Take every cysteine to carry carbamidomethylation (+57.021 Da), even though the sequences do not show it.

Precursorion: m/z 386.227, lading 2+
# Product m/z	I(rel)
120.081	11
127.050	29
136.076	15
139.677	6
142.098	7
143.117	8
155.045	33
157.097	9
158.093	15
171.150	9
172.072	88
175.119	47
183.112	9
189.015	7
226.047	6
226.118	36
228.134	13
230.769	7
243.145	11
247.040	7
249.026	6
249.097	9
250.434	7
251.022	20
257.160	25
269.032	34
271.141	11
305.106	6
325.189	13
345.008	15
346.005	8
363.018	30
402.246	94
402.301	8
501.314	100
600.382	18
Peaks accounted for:
- 175.119: y1+
- 402.246: y4+
- 501.314: y5+
- 600.382: y6+
- 172.072: b2+
- 271.141: b3+
- 158.093: y1-NH3+
- 257.160: y2-NH3+
- 155.045: b2-NH3+
- 243.145: a3+
- 157.097: int VG
- 228.134: int VGA
Candidate peptides: {"GNVVGAVR": "secure, 98%"}
Mods: none | Monoisotopic mass: 770.4399 Da | Bonds covered: 4 of 7 | Measured neutral mass: 770.439 Da

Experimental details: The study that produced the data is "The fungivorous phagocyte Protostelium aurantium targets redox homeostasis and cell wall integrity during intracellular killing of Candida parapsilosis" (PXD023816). The study's record names Lodderomyces parapsilosis and Planoprotostelium fungivorum. Digestion enzyme: trypsin. Data acquired on Q Exactive HF.